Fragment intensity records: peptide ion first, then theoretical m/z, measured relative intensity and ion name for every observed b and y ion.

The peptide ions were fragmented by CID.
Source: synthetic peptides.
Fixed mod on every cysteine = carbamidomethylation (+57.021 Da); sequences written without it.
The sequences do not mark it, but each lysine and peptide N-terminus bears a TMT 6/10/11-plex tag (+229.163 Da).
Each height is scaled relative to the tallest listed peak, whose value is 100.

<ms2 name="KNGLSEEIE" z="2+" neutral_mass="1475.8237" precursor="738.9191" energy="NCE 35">
<mz_values>436.292 479.808 544.329 587.428 608.851 665.393 701.471 871.577 1087.651 1216.694</mz_values>
<intensity_values>3 4 20 3 100 48 1 2 1 2</intensity_values>
<ann>"b4^2" "b5^2" "b6^2" "b1" "b7^2" "b8^2" "b2" "b4" "b6" "b7"</ann>
</ms2>

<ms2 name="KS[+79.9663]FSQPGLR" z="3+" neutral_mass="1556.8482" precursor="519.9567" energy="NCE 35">
<mz_values>175.119 294.218 329.188 377.717 402.722 442.277 451.251 486.221 494.767 558.796 570.336 587.428 635.833 657.368 692.376 804.436</mz_values>
<intensity_values>9 21 100 38 53 29 14 29 9 15 16 14 11 27 23 36</intensity_values>
<ann>"y1" "b1^2" "y6^2" "b2^2" "y7^2" "y4" "b3^2" "y8^2" "b4^2" "b5^2" "y5" "b1" "b7^2" "y6" "b8^2" "y7"</ann>
</ms2>

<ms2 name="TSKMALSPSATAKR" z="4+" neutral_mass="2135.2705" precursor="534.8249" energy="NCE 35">
<mz_values>175.119 331.218 388.258 453.778 480.295 489.296 523.811 545.838 573.683 580.353 589.354 602.694 603.414 615.872 654.727 681.392 716.915 767.439 860.021 903.537 959.584</mz_values>
<intensity_values>12 4 15 15 12 31 88 31 8 19 35 38 12 23 100 31 15 4 4 23 4</intensity_values>
<ann>"y1" "b1" "b3^2" "b4^2" "y7^2" "b5^2" "y8^2" "b6^2" "y12^3" "y9^2" "b7^2" "y13^3" "y3" "y10^2" "b13^3" "y11^2" "b10^2" "b11^2" "y12^2" "y13^2" "y7"</ann>
</ms2>

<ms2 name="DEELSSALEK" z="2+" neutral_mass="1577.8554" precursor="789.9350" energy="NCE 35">
<mz_values>345.197 376.276 474.240 488.797 505.318 603.282 617.840 618.402 689.440 716.366 776.472 803.398 863.504 890.430 961.468 976.588 1074.552 1105.630 1203.594 1234.673</mz_values>
<intensity_values>41 76 45 1 45 100 1 45 40 66 45 24 79 23 37 63 40 40 59 30</intensity_values>
<ann>"b1" "y1" "b2" "y7^2" "y2" "b3" "y9^2" "y3" "y4" "b4" "y5" "b5" "y6" "b6" "b7" "y7" "b8" "y8" "b9" "y9"</ann>
</ms2>

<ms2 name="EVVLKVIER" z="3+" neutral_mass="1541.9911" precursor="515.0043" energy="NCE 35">
<mz_values>175.119 304.162 359.213 417.246 437.290 458.281 493.832 543.366 557.350 563.884 592.900 620.426 670.434 684.947 873.572</mz_values>
<intensity_values>13 2 7 1 2 6 4 7 6 41 17 37 11 100 2</intensity_values>
<ann>"y1" "y2" "b1" "y3" "y5^2" "b2" "y6^2" "y7^2" "b3" "b6^2" "y8^2" "b7^2" "b4" "b8^2" "y5"</ann>
</ms2>

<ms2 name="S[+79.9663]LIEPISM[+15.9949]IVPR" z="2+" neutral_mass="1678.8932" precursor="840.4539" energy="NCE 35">
<mz_values>272.172 371.240 397.169 484.324 510.253 529.289 623.337 631.360 642.373 718.392 752.379 831.476 928.528 962.516 1057.571 1170.655 1196.583 1283.739 1309.668 1408.736 1505.789</mz_values>
<intensity_values>15 6 17 5 4 1 40 5 3 26 77 22 100 15 49 24 2 31 6 22 1</intensity_values>
<ann>"y2" "y3" "b1" "y4" "b2" "y9^2" "b3" "y5" "y11^2" "y6" "b4" "y7" "y8" "b6" "y9" "y10" "b8" "y11" "b9" "b10" "b11"</ann>
</ms2>

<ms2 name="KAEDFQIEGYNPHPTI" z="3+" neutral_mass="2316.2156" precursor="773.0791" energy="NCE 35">
<mz_values>330.202 394.258 449.725 451.771 467.261 525.305 564.314 587.428 589.335 645.877 678.357 708.351 710.398 738.909 787.508 820.440 841.420 877.462 898.442 902.535 925.988 994.518 1027.484 1049.603 1140.568 1177.662 1290.746 1415.695 1419.788 1753.916</mz_values>
<intensity_values>9 3 2 29 2 4 5 2 19 15 1 3 34 18 1 22 1 100 6 5 6 40 5 2 3 2 2 4 1 1</intensity_values>
<ann>"y3" "b3^2" "y8^2" "b4^2" "y4" "b5^2" "y5" "b1" "b6^2" "b7^2" "y6" "y12^2" "b8^2" "b9^2" "b3" "b10^2" "y7" "b11^2" "y8" "b4" "b12^2" "b13^2" "y9" "b5" "y10" "b6" "b7" "y12" "b8" "b11"</ann>
</ms2>

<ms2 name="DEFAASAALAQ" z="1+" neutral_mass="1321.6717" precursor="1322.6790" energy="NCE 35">
<mz_values>474.240 621.308 692.345 763.382 850.414 921.452 992.489 1105.573 1176.610</mz_values>
<intensity_values>7 11 20 25 23 35 96 100 90</intensity_values>
<ann>"b2" "b3" "b4" "b5" "b6" "b7" "b8" "b9" "b10"</ann>
</ms2>

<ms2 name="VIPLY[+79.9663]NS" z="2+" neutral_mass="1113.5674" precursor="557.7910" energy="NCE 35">
<mz_values>220.093 329.239 442.323 463.122 539.375 576.207 652.460 673.259 786.343 895.489 1009.532</mz_values>
<intensity_values>12 36 100 21 67 3 50 58 3 60 4</intensity_values>
<ann>"y2" "b1" "b2" "y3" "b3" "y4" "b4" "y5" "y6" "b5" "b6"</ann>
</ms2>

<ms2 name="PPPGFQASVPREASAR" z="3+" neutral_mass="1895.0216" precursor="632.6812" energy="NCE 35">
<mz_values>327.223 345.188 393.714 404.225 424.276 443.249 486.765 521.328 522.283 533.268 578.350 586.313 659.847 682.388 688.357 689.369 725.418 736.884 746.909 782.428 785.410 786.422 825.944 853.477 861.462 885.490 924.514 1011.546 1110.615</mz_values>
<intensity_values>4 2 9 33 38 7 11 7 4 9 73 9 13 24 4 2 40 27 29 13 96 100 42 13 98 2 4 9 11</intensity_values>
<ann>"b1" "y6^2" "y7^2" "y4" "b2" "y8^2" "y9^2" "b3" "y10^2" "y5" "b4" "y11^2" "y12^2" "b11^2" "y13^2" "y6" "b5" "y14^2" "b12^2" "b13^2" "y15^2" "y7" "b14^2" "b6" "b15^2" "y8" "b7" "b8" "b9"</ann>
</ms2>